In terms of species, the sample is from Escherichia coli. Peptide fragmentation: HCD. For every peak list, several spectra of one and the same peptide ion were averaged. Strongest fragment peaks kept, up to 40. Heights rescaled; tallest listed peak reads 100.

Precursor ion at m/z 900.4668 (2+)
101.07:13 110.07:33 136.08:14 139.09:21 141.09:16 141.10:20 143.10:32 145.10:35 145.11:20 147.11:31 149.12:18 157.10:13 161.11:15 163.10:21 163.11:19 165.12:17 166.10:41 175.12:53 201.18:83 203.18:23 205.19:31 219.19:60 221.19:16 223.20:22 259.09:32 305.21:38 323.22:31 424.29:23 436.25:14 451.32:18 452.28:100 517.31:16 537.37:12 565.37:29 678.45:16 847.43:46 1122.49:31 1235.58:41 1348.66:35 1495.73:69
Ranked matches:
1. (itraq8)-FILC(cam)DNSEIQTR 99%
Theoretical neutral mass: 1798.9190 Da
Intensity explained: 37%
Taxon: Escherichia coli
Residues the ladder does not order: C4-D5, N6-E8, I9-T11
Peaks accounted for:
y1 175.12
y4 517.31
y7 847.43
y9 1122.49
y10 1235.58
y11 1348.66
b1 452.28
b2 565.37
b3 678.45
a1 424.29
a2 537.37
Imm-Q 101.07
whole tag 305.21